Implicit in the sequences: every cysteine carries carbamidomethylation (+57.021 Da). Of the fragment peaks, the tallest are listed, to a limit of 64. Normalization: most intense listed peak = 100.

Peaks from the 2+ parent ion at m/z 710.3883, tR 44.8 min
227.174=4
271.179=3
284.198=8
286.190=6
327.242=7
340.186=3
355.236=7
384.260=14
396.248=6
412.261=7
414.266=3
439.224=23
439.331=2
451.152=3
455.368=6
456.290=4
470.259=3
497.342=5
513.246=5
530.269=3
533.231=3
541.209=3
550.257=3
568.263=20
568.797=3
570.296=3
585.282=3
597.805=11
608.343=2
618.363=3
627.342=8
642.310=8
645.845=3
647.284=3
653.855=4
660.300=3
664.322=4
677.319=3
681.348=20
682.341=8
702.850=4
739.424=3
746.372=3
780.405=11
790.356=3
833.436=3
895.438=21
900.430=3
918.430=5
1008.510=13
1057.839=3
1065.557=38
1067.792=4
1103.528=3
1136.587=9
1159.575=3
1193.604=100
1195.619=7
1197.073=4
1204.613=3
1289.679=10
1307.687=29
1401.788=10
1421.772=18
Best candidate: ILGAGLDVLEYEK (prob. 0.99)
Modifications: none; Formula: C65H106N14O21; Precursor mass error: -2.6 ppm; Explained intensity: 60%; Cleavages seen: 10 of 12; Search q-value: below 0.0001; Measured neutral mass: 1418.762 Da
Ion assignments: 227.174 [b2], 284.198 [b3], 327.242 [a4], 355.236 [b4], 384.260 [a5], 412.261 [b5], 439.224 [y3], 550.257 [y4-H2O], 568.263 [y4], 568.797 [y10^2], 653.855 [y12^2], 664.322 [y5-NH3], 681.348 [y5], 739.424 [b8], 780.405 [y6], 895.438 [y7], 1008.510 [y8], 1065.557 [y9], 1136.587 [y10], 1193.604 [y11], 1289.679 [y12-NH3]

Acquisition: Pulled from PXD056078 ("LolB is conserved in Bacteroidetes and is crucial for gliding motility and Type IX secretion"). The sample was obtained from Flavobacterium johnsoniae. Proteins were subjected to digestion with trypsin. The mass spectrometer used for acquisition was timsTOF Pro.